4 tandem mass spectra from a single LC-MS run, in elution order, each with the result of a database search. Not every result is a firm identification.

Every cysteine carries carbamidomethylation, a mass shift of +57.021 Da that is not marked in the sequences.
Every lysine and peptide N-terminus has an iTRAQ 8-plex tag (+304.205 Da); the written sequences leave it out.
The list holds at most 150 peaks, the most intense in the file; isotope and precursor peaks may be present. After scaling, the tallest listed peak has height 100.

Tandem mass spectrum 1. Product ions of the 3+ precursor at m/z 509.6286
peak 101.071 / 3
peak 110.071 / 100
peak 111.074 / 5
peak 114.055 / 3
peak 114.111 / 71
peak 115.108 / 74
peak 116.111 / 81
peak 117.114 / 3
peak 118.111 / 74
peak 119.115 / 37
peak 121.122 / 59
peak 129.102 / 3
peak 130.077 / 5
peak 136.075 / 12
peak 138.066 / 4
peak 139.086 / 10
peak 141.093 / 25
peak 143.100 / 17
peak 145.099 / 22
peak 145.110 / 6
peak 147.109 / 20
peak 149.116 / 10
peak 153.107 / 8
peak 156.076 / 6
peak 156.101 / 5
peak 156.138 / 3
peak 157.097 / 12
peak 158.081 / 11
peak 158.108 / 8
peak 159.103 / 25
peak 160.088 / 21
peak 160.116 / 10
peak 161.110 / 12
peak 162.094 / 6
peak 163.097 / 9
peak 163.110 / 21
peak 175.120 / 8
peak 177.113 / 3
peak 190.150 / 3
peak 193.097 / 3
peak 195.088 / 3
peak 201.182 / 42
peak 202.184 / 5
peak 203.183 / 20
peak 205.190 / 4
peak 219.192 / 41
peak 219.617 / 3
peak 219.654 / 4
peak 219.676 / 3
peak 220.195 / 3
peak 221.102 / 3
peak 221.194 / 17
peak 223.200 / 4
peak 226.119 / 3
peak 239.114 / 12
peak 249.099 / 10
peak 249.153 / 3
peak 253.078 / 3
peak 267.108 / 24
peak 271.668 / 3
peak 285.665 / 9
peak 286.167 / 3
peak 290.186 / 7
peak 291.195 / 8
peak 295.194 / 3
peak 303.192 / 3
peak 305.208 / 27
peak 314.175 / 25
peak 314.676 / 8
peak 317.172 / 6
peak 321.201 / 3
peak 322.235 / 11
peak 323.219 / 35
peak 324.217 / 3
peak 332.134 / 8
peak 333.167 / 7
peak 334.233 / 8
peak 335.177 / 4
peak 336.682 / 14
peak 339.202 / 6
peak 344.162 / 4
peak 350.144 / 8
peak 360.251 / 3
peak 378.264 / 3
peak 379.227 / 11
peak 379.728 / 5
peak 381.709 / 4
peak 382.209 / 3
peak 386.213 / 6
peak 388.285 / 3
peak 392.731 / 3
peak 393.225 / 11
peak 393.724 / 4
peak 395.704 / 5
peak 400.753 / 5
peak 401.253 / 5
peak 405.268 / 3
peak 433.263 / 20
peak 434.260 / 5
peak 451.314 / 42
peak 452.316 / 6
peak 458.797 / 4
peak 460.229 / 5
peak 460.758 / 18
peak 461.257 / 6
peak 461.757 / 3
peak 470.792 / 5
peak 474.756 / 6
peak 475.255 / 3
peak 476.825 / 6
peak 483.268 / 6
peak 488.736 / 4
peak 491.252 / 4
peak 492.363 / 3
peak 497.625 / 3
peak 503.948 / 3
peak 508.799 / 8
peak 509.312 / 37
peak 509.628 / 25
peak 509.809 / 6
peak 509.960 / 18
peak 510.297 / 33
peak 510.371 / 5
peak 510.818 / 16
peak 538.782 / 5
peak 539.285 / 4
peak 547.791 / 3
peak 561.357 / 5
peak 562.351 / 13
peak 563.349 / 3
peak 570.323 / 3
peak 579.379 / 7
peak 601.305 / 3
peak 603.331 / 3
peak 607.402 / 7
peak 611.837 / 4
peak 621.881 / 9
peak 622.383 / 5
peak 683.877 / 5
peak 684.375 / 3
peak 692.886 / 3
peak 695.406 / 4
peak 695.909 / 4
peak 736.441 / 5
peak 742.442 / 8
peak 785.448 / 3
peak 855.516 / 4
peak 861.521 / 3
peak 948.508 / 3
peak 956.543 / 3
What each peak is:
y1 +K: 451.314
y2 +Q: 579.379
y2++: 290.186
y3 +Y: 742.442
y4 +L: 855.516
b3++ +HET: 336.682
b4 +L: 785.448
b4++: 393.225
b5 +Y: 948.508
b5++: 474.756
b6++ +Q: 538.782
y2-NH3: 562.351
p-NH3+++: 503.948
p+++: 509.628
imm(Q): 101.071
imm(H): 110.071
imm(Y): 136.075
reporter: 114.111
reporter: 115.108
reporter: 116.111
reporter: 117.114
reporter: 118.111
reporter: 119.115
reporter: 121.122
imm(H) isotope: 111.074
b4++ isotope: 393.724
y1 isotope: 452.316
b5++ isotope: 475.255
p+++ isotope: 509.960
p+++ 2nd isotope: 510.297
b6++ isotope: 539.285
y2-NH3 isotope: 563.349
What it could be:
- HETLYQK, 25%

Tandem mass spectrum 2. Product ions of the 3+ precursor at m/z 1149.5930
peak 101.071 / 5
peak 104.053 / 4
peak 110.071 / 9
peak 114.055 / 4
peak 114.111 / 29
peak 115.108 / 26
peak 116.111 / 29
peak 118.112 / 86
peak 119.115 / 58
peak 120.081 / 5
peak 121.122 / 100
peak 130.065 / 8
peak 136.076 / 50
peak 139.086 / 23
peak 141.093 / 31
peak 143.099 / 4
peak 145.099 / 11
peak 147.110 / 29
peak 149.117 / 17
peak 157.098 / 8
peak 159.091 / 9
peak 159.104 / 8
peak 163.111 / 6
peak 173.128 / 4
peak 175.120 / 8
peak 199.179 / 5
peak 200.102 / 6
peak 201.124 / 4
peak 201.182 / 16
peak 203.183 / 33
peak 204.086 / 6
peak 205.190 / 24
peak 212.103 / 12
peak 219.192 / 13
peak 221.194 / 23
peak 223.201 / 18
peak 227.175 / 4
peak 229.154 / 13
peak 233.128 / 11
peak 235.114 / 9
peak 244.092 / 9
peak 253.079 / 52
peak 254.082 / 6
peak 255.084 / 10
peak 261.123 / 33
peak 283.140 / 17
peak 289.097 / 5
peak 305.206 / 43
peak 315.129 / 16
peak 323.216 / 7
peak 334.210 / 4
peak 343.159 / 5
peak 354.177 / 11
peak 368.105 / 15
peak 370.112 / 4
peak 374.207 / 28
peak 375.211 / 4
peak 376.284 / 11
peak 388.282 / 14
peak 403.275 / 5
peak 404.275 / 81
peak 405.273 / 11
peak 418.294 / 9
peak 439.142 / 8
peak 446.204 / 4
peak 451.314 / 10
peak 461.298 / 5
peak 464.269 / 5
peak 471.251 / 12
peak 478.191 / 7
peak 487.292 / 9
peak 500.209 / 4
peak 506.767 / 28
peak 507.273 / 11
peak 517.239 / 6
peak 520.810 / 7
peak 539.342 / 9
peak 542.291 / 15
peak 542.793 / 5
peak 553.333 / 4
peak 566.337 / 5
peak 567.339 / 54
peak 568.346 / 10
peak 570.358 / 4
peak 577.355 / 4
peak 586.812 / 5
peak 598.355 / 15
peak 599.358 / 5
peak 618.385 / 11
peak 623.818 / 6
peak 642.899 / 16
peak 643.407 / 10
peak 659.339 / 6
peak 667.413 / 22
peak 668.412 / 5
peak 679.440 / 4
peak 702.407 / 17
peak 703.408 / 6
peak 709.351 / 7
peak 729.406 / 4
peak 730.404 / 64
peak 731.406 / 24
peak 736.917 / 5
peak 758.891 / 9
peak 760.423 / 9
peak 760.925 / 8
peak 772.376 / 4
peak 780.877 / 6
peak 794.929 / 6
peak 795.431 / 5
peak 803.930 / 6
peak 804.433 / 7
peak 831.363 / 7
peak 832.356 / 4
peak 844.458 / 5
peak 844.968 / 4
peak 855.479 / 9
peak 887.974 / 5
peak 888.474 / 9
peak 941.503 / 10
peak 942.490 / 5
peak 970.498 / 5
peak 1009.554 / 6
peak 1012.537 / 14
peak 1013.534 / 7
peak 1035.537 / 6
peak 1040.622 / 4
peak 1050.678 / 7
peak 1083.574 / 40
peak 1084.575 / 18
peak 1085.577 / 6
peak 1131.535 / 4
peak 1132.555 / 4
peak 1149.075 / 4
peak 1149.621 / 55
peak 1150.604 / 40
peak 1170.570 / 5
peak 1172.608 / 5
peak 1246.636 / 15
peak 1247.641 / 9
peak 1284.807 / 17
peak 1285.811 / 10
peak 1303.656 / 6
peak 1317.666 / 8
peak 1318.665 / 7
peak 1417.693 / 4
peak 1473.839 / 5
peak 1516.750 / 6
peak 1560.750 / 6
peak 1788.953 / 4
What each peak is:
y5: 618.385
y6 +K: 1050.678
y8 +PH: 1284.807
y8++: 642.899
y10++ +GM: 736.917
b1 +V: 404.275
b2 +Y: 567.339
b3 +Y: 730.404
b5 +PN: 941.503
b6 +A: 1012.537
b7 +A: 1083.574
b8 +Y: 1246.636
b9 +A: 1317.666
b11 +QD: 1560.750
y2-H2O: 227.175
a1: 376.284
a2: 539.342
a3: 702.407
internal PNA: 283.140
internal AQD: 315.129
internal QDV: 343.159
internal PNAA: 354.177
internal PYI: 374.207
internal YPNA: 446.204
internal YAQD: 478.191
internal PYIL: 487.292
internal PNAAY: 517.239
internal PHK: 667.413
imm(Q): 101.071
imm(M): 104.053
imm(H): 110.071
imm(Y): 136.076
reporter: 114.111
reporter: 115.108
reporter: 116.111
reporter: 118.112
reporter: 119.115
reporter: 121.122
internal PYI isotope: 375.211
b2 isotope: 568.346
y8++ isotope: 643.407
internal PHK isotope: 668.412
a3 isotope: 703.408
b3 isotope: 731.406
b6 isotope: 1013.534
b7 isotope: 1084.575
b7 2nd isotope: 1085.577
b8 isotope: 1247.641
y8 isotope: 1285.811
b9 isotope: 1318.665
What it could be:
- VYYPNAAYAQDVAEDGMPHKPYILL, 99%
Mods: only the fixed ones
Bonds covered: 13 of 24

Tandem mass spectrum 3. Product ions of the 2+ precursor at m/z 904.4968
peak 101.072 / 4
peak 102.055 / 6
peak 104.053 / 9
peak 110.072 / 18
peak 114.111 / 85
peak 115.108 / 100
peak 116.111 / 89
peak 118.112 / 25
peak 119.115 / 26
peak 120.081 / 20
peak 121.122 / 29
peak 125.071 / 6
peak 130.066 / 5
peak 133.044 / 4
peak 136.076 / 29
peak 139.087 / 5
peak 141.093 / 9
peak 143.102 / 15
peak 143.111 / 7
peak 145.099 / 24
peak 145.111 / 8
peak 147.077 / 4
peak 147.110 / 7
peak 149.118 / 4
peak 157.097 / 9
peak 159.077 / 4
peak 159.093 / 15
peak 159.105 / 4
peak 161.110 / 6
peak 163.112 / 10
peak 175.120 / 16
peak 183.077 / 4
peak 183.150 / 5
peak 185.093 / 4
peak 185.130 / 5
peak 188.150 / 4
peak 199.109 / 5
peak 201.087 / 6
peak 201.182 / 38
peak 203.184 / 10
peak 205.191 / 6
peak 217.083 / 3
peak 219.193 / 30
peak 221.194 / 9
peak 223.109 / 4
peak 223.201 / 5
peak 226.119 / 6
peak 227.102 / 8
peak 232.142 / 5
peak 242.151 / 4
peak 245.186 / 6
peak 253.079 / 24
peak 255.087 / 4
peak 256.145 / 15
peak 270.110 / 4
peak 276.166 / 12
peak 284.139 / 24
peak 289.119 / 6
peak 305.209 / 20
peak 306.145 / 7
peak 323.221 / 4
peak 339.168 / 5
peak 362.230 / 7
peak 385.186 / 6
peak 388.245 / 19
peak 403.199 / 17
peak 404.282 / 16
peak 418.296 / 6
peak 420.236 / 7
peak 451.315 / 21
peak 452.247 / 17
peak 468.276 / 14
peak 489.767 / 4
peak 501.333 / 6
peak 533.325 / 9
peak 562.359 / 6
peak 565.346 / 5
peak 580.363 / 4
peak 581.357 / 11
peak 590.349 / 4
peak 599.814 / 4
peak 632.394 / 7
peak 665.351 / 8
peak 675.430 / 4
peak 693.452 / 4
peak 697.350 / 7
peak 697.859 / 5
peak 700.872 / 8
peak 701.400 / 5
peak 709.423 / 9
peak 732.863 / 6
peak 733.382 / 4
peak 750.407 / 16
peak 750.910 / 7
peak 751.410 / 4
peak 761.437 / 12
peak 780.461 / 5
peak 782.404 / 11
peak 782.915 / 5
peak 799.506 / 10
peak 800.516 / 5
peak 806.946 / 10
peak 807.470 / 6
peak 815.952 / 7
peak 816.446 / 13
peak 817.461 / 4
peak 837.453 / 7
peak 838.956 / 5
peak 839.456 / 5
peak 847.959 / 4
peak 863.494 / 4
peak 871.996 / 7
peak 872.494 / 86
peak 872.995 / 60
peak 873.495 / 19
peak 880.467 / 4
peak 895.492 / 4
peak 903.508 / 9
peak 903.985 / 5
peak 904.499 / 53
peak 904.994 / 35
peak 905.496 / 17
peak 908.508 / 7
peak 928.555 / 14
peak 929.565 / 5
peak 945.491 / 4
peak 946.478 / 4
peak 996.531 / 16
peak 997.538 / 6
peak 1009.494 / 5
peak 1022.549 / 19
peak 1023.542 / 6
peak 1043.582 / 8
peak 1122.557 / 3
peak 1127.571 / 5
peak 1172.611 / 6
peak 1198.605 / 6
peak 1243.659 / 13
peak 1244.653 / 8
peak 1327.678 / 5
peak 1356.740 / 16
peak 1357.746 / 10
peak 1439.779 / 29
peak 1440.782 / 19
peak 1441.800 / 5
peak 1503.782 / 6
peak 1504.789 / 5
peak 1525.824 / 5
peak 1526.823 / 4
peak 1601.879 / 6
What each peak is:
y2 +LL: 245.186
y7: 799.506
y8 +E: 928.555
y9 +D: 1043.582
y10 +E: 1172.611
y11 +A: 1243.659
y12 +L: 1356.740
b1 +M[Oxidation]: 452.247
b6: 1009.494
b7 +L: 1122.557
b9++ +RD: 697.350
b10++ +A: 732.863
b11++ +V: 782.404
b12++ +L: 838.956
b2-CH4SO: 501.333
b5-CH4SO: 816.446
b6-CH4SO: 945.491
p-CH4SO++: 872.494
p-H2O++: 895.492
p++: 904.499
imm(E): 102.055
imm(M): 104.053
reporter: 114.111
reporter: 115.108
reporter: 116.111
reporter: 118.112
reporter: 119.115
reporter: 121.122
y7 isotope: 800.516
b12++ isotope: 839.456
p-CH4SO++ isotope: 872.995
p-CH4SO++ 2nd isotope: 873.495
p++ isotope: 904.994
p++ 2nd isotope: 905.496
y8 isotope: 929.565
y11 isotope: 1244.653
y12 isotope: 1357.746
What it could be:
- M[Oxidation]LAEDELRDAVLL, 90%
Mods: oxidation on M1
Bonds covered: 11 of 12

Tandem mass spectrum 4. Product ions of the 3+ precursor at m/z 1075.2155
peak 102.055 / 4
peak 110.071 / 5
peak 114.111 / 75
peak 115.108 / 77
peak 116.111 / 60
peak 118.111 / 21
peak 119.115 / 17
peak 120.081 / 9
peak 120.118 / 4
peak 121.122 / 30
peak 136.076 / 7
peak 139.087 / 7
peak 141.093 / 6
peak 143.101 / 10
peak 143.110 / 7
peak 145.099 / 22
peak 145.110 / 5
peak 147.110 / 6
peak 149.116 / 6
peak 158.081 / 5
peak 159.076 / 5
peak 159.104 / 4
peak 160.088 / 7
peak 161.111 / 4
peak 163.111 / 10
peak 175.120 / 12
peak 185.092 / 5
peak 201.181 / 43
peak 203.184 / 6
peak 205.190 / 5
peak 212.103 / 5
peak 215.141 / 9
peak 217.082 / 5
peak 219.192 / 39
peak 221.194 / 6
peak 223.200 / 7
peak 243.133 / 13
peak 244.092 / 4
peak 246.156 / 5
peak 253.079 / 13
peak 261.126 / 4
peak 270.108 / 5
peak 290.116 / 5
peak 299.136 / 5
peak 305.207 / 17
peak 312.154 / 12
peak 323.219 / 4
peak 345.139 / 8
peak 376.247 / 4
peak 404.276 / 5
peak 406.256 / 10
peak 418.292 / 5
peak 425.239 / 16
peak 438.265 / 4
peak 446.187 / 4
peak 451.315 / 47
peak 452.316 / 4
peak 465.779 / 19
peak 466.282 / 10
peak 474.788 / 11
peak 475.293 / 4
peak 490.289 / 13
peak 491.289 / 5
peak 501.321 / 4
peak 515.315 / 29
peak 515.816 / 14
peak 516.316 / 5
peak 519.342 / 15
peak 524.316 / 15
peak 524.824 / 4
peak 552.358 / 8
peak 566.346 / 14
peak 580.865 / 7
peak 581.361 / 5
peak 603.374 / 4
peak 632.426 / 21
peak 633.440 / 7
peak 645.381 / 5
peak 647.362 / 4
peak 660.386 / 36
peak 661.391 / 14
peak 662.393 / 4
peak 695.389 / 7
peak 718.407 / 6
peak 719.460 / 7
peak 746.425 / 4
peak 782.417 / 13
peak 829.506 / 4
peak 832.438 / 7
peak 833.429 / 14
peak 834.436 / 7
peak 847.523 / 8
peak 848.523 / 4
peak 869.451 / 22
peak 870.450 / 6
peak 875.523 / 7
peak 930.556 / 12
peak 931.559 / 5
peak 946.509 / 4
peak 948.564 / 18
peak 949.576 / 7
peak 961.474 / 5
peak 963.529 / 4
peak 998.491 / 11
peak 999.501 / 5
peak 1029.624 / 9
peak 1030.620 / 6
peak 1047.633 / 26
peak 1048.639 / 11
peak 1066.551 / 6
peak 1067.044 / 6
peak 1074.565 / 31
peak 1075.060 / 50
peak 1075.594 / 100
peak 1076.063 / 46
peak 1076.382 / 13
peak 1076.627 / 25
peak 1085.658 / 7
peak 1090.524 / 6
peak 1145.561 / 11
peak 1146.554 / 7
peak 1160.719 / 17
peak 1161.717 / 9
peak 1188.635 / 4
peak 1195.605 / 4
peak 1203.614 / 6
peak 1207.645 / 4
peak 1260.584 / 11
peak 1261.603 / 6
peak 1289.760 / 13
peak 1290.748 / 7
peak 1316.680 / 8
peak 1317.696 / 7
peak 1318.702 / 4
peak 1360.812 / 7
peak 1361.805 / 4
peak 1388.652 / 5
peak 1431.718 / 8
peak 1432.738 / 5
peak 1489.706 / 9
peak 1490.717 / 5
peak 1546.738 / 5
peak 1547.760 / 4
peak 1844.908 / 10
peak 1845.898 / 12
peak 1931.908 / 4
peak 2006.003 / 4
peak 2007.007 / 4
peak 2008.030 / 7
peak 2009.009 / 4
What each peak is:
y1 +K: 451.315
y2 +D: 566.346
y3 +E: 695.389
y4 +S: 782.417
y5 +S: 869.451
y6 +E: 998.491
y7 +F: 1145.561
y8 +D: 1260.584
y9 +Q: 1388.652
y10 +T: 1489.706
b1 +T: 406.256
b2 +I: 519.342
b3 +L: 632.426
b4 +S: 719.460
b5 +Q: 847.523
b6 +T: 948.564
b7 +V: 1047.633
b8 +L: 1160.719
b9 +E: 1289.760
b10 +A: 1360.812
b5-H2O: 829.506
b6-H2O: 930.556
b7-H2O: 1029.624
internal TQD: 345.139
internal DTTQ: 446.187
imm(E): 102.055
reporter: 114.111
reporter: 115.108
reporter: 116.111
reporter: 118.111
reporter: 119.115
reporter: 120.118
reporter: 121.122
y1 isotope: 452.316
b5 isotope: 848.523
y5 isotope: 870.450
b6-H2O isotope: 931.559
y6 isotope: 999.501
b7-H2O isotope: 1030.620
b7 isotope: 1048.639
y7 isotope: 1146.554
b8 isotope: 1161.717
b10 isotope: 1361.805
y10 isotope: 1490.717
What it could be:
- TILSQTVLEASADTTQDFESSEDK, 99%
Mods: only the fixed ones
Bonds covered: 20 of 23

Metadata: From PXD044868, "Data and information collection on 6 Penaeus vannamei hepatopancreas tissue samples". Taxon: Penaeus vannamei. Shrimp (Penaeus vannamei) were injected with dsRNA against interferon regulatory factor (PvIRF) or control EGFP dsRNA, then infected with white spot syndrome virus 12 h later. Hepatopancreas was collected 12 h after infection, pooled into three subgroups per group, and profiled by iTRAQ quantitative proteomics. Experimental condition: material: hepatopancreas; treatment: white spot syndrome virus infection; time: 12 h post infection. Digest: trypsin. The mass spectrometer used for acquisition was Q Exactive HF.